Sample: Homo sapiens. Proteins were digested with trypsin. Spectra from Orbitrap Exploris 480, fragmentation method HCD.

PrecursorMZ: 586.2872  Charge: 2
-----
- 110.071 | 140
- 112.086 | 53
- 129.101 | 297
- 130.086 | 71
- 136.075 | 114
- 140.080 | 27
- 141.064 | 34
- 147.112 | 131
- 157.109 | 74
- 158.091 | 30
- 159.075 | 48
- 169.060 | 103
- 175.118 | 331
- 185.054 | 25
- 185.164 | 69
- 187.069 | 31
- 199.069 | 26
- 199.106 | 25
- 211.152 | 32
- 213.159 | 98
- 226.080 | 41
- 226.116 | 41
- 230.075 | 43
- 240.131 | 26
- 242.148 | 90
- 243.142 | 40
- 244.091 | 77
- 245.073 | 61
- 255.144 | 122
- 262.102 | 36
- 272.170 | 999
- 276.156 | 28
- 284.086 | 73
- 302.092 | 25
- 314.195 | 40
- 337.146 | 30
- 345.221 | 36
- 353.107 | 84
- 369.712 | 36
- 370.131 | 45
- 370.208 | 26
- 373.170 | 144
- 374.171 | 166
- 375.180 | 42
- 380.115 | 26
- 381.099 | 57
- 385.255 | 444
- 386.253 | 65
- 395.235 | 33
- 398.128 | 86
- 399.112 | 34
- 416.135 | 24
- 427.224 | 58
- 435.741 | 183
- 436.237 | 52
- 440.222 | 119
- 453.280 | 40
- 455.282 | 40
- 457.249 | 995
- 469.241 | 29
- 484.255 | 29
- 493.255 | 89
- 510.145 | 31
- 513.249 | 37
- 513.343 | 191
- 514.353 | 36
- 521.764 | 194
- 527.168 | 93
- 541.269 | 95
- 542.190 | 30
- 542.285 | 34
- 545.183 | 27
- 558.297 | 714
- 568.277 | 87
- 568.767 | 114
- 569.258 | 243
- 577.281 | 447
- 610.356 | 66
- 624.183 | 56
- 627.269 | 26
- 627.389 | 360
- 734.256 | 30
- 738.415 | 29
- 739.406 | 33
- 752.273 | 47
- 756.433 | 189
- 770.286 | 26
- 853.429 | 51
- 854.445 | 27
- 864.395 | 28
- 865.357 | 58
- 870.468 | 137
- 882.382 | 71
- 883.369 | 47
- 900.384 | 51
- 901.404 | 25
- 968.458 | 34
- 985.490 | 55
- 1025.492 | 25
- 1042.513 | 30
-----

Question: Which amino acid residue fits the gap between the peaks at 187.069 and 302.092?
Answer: Gap: 115.023 | Match: aspartate (D) | Residue mass: 115.027

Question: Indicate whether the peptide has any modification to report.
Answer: None.

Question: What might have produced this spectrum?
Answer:
1) EGDNENKLPR	high

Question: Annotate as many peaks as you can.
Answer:
* 272.170 = y(2)
* 577.281 = precursor-H2O++
* 385.255 = y(3)
* 627.389 = y(5)
* 175.118 = y(1)
* 521.764 = y(9)++
* 513.343 = y(4)
* 756.433 = y(6)
* 435.741 = y(7)++
* 870.468 = y(7)
* 255.144 = y(2)-NH3
* 169.060 = b(2)-H2O
* 527.168 = b(5)-H2O
* 493.255 = y(8)++
* 398.128 = b(4)-H2O
* 244.091 = internal NE
* 157.109 = y(1)-H2O
* 284.086 = b(3)-H2O
* 882.382 = b(8)-H2O
* 610.356 = y(5)-NH3
* 427.224 = y(7)-NH3++
* 985.490 = y(8)
* 112.086 = immonium R-NH3
* 900.384 = b(8)
* 159.075 = a(2)
* 883.369 = b(8)-NH3
* 230.075 = internal DN
* 226.080 = internal NE-H2O
* 453.280 = internal NKLP
* 314.195 = y(5)++
* 243.142 = internal NK
* 513.249 = y(9)-NH3++
* 369.712 = y(6)-H2O++
* 968.458 = y(8)-NH3
* 399.112 = b(4)-NH3
* 739.406 = y(6)-NH3
* 187.069 = b(2)
* 158.091 = y(1)-NH3
* 1042.513 = y(9)
* 738.415 = y(6)-H2O
* 484.255 = y(8)-H2O++
* 545.183 = b(5)
* 770.286 = b(7)-NH3
* 370.208 = y(6)-NH3++
* 302.092 = b(3)
* 1025.492 = y(9)-NH3
* 416.135 = b(4)

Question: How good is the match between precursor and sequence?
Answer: The error is -2.6 ppm, given a calculated m/z of 586.2887.